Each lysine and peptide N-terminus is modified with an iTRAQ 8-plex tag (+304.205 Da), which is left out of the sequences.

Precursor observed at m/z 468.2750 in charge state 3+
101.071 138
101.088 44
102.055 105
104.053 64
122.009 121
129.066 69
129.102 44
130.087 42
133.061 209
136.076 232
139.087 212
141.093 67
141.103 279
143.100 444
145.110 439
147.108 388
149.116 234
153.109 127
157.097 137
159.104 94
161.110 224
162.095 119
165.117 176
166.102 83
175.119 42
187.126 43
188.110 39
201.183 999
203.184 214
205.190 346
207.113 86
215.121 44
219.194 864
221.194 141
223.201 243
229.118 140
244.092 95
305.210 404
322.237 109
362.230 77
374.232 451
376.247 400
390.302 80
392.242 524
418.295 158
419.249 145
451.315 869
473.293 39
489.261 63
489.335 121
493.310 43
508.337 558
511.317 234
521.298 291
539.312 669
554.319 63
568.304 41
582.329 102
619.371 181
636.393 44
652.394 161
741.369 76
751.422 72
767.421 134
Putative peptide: SFLDQGK [0.99]
Calculated monoisotopic mass: 1401.8077 Da; Bonds covered: 6 of 6; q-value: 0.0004; Source protein: Protein disulfide-isomerase (A0A3Q1H9U4); Protein positions: 270-276; Organism: Acanthochromis polyacanthus; Precursor neutral mass: 1401.803 Da
Fragment annotation:
  451.315 y1
  508.337 y2
  636.393 y3
  751.422 y4
  392.242 b1
  539.312 b2
  652.394 b3
  767.421 b4
  619.371 y3-NH3
  521.298 b2-H2O
  511.317 a2
  101.071 imm Q
  305.210 tag ion

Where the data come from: Species: Acanthochromis polyacanthus. Sample conditions: material: whole brain; time: juvenile, 5 weeks old; extract: protein, tryptic peptides, SCX fractionated; mixed channels: control and elevated CO2 (short-term, long-term, inter-generational) for sensitive and tolerant parental phenotypes. Digestion of the proteins employed trypsin. Measurements were performed with Q Exactive HF as the instrument.